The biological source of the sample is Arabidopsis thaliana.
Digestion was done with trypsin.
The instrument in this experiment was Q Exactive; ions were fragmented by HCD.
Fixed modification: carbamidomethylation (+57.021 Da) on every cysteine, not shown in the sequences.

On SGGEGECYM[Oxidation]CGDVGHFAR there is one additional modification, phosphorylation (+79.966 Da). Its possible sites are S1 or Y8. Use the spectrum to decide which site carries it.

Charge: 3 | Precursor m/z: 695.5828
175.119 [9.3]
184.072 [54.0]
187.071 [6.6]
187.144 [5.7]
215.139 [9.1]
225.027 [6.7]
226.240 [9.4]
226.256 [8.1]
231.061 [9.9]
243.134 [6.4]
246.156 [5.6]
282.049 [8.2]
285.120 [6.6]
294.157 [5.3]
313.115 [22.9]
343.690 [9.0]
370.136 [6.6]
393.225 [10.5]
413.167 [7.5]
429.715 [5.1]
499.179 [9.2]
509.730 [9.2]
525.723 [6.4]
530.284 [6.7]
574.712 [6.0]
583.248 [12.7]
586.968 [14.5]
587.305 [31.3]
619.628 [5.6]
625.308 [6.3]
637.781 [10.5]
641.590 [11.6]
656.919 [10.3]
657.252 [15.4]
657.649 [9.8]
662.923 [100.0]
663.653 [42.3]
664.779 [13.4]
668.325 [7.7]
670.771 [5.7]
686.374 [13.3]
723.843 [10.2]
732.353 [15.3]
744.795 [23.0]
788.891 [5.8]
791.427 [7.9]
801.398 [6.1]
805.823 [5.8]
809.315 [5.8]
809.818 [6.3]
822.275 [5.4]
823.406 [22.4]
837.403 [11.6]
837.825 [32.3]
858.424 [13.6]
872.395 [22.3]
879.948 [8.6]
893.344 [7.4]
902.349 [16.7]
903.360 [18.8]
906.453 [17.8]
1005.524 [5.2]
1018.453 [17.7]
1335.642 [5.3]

For y12^2 at 744.795, y14^2 at 837.825 and y15^2 at 902.349, S1 gives a match and placement on Y8 gives none. Assigned site S1: S[Phospho]GGEGECYM[Oxidation]CGDVGHFAR.

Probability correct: 99%
Ion assignments:
y1 +R	175.119
y2 +A	246.156
y3 +F	393.225
y4 +H	530.284
y5 +G	587.305
y5^2	294.157
y6 +V	686.374
y6^2	343.690
y7 +D	801.398
y8 +G	858.424
y8^2	429.715
y9 +C	1018.453
y9^2	509.730
y10^2 +M[Oxidation]	583.248
y11^2 +Y	664.779
y12^2 +C	744.795
y13^2 +E	809.315
y14^2 +G	837.825
y15^2 +E	902.349
b2 +S[Phospho]G	225.027
b3 +G	282.049
y14-64^2	805.823
y15-18^2	893.344
b3-98	184.072
b4-98	313.115
b5-98	370.136
b6-98	499.179
b8-98	822.275
p-98^3	662.923
internal GE	187.071
y13^2 13C	809.818